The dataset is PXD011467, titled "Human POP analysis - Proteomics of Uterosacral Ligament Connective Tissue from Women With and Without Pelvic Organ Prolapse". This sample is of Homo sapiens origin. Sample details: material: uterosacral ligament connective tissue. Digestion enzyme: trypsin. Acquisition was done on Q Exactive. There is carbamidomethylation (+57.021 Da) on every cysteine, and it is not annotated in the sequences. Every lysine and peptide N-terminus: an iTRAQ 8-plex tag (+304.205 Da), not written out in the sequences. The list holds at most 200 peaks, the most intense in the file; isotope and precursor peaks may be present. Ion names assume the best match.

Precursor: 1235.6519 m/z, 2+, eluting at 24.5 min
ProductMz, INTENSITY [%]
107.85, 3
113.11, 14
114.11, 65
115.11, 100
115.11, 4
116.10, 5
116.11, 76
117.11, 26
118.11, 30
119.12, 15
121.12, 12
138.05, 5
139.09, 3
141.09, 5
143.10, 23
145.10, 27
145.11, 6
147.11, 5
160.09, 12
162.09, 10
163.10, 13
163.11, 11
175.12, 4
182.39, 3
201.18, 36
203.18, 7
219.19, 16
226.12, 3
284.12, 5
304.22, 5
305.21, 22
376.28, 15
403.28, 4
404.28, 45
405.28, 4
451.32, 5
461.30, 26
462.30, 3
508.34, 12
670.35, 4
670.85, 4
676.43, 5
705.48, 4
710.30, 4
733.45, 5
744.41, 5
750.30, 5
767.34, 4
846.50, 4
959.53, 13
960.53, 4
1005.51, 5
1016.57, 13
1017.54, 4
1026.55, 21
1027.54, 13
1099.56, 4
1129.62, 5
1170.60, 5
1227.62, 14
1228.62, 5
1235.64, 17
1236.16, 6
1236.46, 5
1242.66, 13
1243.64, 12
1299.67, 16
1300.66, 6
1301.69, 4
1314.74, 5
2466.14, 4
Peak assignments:
tag reporter	115.11
tag reporter	116.11
tag reporter	114.11
tag reporter	118.11
tag reporter	117.11
intact tag	305.21
y11	1299.67
tag reporter	119.12
tag reporter	113.11
y7	959.53
y10	1242.66
y8	1016.57
tag reporter	121.12
y2	508.34
y4	676.43
y5	733.45
y1	451.32
tag reporter	116.10
y9	1129.62
tag reporter	115.11
y6	846.50
y7 M+1	960.53
Sequence: TGPP(ox)GPSGISGP(ox)P(ox)GP(ox)P(ox)GPAGK 60%; or another sequence or form 40%
Observed mass: 2469.289 Da